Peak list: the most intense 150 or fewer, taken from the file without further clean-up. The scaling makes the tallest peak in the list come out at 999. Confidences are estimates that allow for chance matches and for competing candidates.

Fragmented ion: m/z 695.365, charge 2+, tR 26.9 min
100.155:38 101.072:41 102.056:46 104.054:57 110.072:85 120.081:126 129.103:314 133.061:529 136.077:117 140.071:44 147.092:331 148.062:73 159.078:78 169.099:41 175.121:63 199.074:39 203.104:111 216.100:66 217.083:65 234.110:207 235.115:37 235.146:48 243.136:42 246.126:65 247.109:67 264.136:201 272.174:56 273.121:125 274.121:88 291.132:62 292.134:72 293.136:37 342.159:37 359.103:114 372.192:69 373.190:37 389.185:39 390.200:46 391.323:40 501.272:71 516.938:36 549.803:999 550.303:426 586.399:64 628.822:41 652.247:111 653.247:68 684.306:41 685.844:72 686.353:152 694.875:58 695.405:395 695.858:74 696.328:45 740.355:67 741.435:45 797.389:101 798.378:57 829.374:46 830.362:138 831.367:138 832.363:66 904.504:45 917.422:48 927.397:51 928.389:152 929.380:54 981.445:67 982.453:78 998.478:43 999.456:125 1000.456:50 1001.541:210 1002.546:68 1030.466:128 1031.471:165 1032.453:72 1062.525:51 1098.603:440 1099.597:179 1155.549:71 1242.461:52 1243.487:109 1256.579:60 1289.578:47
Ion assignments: 175.121 y1 +R, 272.174 y2 +P, 741.435 y6, 904.504 y7 +Y, 1001.541 y8 +P, 501.272 y8++, 1098.603 y9 +P, 549.803 y9++, 292.134 b2 +QY, 389.185 b3 +P, 274.121 b2-H2O, 101.072 a1, 264.136 a2, 686.353 parent-H2O++, 102.056 Imm-E, 136.077 Imm-Y, 550.303 y9++ isotope, 1002.546 y8 isotope, 1099.597 y9 isotope
Suggested sequence: QYPPYEQVIPR, confident
PTMs: none
Formula: C65H96N16O18
Matched intensity: 36%
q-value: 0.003
Protein: Beta sliding clamp (SAMN02745219_00792, A0A1M6D1A6)
Residues: 241-251
Measured neutral mass: 1388.715 Da
Order not shown by the fragments: Q1-Y2, E6-I9

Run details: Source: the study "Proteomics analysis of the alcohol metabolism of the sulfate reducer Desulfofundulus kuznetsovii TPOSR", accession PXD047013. Organism: Desulfofundulus sp. TPOSR. Conditions of this sample: strain: TPOSR (DSM 110707); genome: GCF_011393055.1; material: cells; time: mid-exponential phase. The protein sample was treated with trypsin for digestion. Recorded with HCD fragmentation (instrument: Orbitrap Exploris 480).